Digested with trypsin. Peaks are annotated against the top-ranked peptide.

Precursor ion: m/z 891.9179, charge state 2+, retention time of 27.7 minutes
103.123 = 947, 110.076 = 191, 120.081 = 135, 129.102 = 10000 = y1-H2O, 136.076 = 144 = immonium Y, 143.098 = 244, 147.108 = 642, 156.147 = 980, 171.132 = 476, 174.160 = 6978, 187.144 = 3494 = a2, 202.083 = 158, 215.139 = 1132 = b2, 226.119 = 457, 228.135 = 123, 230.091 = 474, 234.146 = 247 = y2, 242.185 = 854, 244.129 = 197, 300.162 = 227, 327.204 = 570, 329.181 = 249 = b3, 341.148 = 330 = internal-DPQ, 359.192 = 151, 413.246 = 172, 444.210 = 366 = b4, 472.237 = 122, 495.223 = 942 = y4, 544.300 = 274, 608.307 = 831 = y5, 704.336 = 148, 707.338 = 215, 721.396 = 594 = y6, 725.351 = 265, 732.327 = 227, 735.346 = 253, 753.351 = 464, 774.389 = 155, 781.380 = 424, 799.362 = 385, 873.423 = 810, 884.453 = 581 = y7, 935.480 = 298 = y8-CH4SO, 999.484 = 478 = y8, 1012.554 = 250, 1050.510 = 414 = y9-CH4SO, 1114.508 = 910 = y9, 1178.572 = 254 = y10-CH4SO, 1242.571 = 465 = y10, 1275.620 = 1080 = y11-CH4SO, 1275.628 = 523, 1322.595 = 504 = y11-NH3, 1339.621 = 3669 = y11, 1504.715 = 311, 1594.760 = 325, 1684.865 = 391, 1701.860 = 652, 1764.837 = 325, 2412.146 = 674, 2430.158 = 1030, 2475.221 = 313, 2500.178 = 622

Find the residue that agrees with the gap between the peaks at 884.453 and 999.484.
Observed difference: 115.031. Matching residue: aspartate (D). Residue mass: 115.027.

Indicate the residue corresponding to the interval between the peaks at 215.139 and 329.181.
The two peaks differ by 114.042; this matches asparagine (N), residue mass 114.043.

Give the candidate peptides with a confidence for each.
TINDPQDDYLLNM(ox)SK
Match probability: 0.99

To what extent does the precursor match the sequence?
The m/z should be 891.9144 in theory, so the error is +4.0 ppm.

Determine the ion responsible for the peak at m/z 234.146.
Ion y2 is the peak at m/z 234.146: the last 2 residues (SK), charge 1+.

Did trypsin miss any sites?
Zero missed sites.